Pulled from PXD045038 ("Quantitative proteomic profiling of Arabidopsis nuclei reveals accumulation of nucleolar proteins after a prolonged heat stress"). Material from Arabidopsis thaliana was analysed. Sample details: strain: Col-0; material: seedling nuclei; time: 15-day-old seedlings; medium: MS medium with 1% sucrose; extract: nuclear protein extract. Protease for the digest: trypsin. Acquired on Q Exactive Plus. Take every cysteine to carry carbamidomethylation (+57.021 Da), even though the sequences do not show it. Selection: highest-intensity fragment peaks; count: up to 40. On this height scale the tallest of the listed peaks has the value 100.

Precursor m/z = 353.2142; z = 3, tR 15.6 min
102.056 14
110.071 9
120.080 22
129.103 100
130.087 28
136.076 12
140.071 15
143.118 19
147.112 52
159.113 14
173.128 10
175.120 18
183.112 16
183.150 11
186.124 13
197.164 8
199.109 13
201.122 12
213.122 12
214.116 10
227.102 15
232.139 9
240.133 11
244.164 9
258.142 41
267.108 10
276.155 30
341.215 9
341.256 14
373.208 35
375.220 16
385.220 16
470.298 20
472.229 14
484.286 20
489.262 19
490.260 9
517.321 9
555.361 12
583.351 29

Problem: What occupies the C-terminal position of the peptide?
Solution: That is lysine (K).

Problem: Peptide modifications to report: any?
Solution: No, none.

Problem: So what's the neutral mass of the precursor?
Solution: (m/z − 1.00728) × 3 = 1056.621 Da.

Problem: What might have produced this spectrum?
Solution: KVLEVNVEK, probability 99%

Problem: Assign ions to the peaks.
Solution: immonium E (102.056), y1-H2O (129.103), y1-NH3 (130.087), y1 (147.112), y2-H2O (258.142), y2 (276.155), b3 (341.256), y3 (375.220), b4 (470.298), y4 (489.262)